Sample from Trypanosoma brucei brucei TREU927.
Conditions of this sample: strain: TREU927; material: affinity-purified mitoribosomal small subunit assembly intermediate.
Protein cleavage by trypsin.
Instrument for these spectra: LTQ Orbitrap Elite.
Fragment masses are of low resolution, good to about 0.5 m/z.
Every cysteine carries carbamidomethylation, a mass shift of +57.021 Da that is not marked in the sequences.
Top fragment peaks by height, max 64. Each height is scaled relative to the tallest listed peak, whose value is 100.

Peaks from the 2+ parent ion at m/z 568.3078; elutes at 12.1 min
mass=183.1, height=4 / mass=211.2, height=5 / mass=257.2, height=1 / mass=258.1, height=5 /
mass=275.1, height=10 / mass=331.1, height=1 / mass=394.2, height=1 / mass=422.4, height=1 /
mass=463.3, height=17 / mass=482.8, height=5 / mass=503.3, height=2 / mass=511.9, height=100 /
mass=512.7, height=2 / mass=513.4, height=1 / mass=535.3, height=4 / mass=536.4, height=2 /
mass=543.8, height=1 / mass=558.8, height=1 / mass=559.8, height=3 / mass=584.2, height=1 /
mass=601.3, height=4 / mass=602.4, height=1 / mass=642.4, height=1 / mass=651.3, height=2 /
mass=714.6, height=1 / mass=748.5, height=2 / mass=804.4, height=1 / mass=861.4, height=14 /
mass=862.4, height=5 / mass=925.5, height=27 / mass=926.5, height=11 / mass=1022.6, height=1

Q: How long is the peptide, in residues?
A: It has 10 residues.

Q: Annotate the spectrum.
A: a(2) at 183.1; b(2) at 211.2; y(2)-17 at 258.1; y(2) at 275.1; y(8)^2+ at 463.3; y(9)^2+ at 511.9; b(5) at 535.3; b(5) isotope at 536.4; y(5) at 601.3; y(5) isotope at 602.4; b(8) at 861.4; b(8) isotope at 862.4; y(8) at 925.5; y(8) isotope at 926.5

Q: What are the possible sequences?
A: IPPNLPNDQK 0.99

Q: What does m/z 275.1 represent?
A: You are looking at y(2) at m/z 275.1, which corresponds to the last 2 residues (QK), charge 1+.

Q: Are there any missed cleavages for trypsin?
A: Missed cleavages: none.

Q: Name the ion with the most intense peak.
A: The peak at m/z 511.9 is assigned to y(9)^2+, which represents the last 9 residues (PPNLPNDQK), charge 2+.

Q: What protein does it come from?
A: Uncharacterized protein (Tb06.26G9.580, Q587C2), residues 67 to 76.